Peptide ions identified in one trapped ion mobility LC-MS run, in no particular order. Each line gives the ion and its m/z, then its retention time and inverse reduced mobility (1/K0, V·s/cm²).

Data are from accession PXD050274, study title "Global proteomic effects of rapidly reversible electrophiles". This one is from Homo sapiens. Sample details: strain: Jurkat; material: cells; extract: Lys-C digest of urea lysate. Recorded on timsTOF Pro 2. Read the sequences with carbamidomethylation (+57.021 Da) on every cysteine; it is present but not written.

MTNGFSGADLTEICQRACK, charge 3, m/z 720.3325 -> 1/K0 0.958, RT 31.2 min
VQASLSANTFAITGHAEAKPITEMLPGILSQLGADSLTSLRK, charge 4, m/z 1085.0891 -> 1/K0 1.265, RT 49.7 min
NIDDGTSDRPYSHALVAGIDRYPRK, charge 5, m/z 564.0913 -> 1/K0 0.848, RT 26.0 min
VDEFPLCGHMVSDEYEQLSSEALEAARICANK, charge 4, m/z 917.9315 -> 1/K0 1.017, RT 44.9 min
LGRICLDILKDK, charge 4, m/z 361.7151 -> 1/K0 0.736, RT 31.3 min
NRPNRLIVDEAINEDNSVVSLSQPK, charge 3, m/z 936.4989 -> 1/K0 0.981, RT 32.2 min
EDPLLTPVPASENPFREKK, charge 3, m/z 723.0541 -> 1/K0 0.886, RT 32.1 min
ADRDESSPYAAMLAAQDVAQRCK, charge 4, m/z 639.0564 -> 1/K0 0.929, RT 31.9 min
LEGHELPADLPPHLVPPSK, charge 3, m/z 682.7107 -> 1/K0 0.951, RT 31.2 min
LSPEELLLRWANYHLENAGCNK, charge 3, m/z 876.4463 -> 1/K0 1.059, RT 46.2 min
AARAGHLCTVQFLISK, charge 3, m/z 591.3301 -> 1/K0 0.859, RT 29.0 min
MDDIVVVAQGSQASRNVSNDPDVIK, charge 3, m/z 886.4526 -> 1/K0 1.093, RT 31.6 min
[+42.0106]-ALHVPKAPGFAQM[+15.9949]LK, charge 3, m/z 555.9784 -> 1/K0 0.811, RT 32.4 min
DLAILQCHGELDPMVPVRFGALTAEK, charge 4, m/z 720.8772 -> 1/K0 0.991, RT 43.3 min
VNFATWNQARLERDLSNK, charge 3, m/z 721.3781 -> 1/K0 0.930, RT 31.5 min
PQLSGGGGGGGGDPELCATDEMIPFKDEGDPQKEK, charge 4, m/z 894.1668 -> 1/K0 1.018, RT 32.8 min
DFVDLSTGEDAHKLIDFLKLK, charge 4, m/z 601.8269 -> 1/K0 0.868, RT 44.7 min
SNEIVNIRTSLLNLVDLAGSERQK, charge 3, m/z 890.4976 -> 1/K0 1.103, RT 46.8 min
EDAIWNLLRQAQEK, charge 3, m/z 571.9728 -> 1/K0 0.850, RT 40.9 min
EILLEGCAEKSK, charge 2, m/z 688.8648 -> 1/K0 1.014, RT 23.1 min
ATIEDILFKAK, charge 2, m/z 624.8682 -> 1/K0 0.960, RT 37.5 min
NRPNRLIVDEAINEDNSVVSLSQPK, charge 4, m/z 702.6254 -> 1/K0 0.948, RT 32.2 min
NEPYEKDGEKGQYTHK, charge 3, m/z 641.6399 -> 1/K0 0.854, RT 13.1 min
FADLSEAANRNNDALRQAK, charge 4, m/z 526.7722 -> 1/K0 0.861, RT 23.9 min
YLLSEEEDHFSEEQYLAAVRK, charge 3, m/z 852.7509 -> 1/K0 1.076, RT 34.2 min
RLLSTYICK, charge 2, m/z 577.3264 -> 1/K0 0.920, RT 25.0 min
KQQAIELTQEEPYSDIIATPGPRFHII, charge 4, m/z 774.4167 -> 1/K0 0.992, RT 40.4 min
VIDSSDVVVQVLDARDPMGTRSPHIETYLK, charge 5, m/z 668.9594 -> 1/K0 0.945, RT 39.5 min
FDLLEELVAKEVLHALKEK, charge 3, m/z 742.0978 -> 1/K0 0.999, RT 48.5 min
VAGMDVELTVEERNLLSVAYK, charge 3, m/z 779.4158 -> 1/K0 1.005, RT 43.4 min
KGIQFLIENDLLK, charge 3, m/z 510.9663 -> 1/K0 0.765, RT 40.3 min
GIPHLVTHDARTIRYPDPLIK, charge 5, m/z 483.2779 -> 1/K0 0.820, RT 29.4 min
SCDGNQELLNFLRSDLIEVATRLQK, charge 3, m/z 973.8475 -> 1/K0 1.158, RT 53.2 min
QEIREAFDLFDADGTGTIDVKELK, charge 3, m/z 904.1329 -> 1/K0 1.141, RT 40.0 min
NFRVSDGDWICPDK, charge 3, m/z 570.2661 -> 1/K0 0.782, RT 31.1 min
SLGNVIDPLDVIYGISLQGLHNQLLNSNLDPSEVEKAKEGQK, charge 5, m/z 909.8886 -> 1/K0 1.073, RT 52.3 min
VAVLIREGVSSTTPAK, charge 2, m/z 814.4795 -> 1/K0 1.099, RT 25.3 min
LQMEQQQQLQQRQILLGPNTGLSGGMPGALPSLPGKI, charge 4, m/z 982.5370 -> 1/K0 1.178, RT 43.0 min
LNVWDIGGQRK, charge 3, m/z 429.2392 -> 1/K0 0.751, RT 30.0 min
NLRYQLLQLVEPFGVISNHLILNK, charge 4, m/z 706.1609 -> 1/K0 0.965, RT 50.7 min